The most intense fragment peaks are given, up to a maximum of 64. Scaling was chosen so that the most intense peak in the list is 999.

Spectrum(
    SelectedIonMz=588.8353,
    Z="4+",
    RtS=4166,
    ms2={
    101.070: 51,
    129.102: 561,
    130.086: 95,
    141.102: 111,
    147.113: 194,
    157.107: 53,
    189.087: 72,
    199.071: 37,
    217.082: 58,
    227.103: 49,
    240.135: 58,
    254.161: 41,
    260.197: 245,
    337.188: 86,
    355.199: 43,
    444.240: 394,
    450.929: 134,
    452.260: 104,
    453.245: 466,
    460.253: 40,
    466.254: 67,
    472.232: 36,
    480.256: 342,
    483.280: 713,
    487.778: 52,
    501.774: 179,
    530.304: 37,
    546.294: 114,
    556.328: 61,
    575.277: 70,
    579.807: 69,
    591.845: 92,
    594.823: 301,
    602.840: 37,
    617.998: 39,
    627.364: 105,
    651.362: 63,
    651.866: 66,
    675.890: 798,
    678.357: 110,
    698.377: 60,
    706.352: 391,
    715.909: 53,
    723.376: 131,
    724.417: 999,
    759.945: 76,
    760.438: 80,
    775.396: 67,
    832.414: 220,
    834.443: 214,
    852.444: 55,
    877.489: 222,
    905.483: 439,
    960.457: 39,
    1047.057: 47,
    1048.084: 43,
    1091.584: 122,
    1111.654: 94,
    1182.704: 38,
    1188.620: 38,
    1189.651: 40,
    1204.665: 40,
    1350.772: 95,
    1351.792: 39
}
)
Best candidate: RPPEPEKAPPAAPTRPSALELK, 0.90
Calculated mass: 2351.2961 Da | Bonds covered: 11 of 21 | Protein: Formin-like protein 1 (FMNL1, O95466) | Location: 458-479 | Taxon: Homo sapiens | Neutral mass: 2351.312 Da | Stretches of unproven order: R1-P2, P3-E4, P5-E6, P13-E20
Assignments:
129.102 y1-H2O
130.086 y1-NH3
147.113 y1
227.103 int. PE
240.135 int. PAA
254.161 b2
260.197 y2
337.188 int. APPA
355.199 int. PEK
444.240 b8-H2O^2
450.929 y13^3
452.260 a4
453.245 b8^2
480.256 b4
483.280 y14^3
501.774 b9^2
556.328 y10^2
591.845 y11^2
627.364 y12^2
675.890 y13^2
678.357 a6
698.377 b20^3
706.352 b6
715.909 y14-NH3^2
724.417 y14^2
834.443 b7
877.489 a8
905.483 b8
1047.057 b20^2
1111.654 y10
1350.772 y13

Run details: Biological source: Homo sapiens. The digestion used trypsin. Fragmentation = HCD.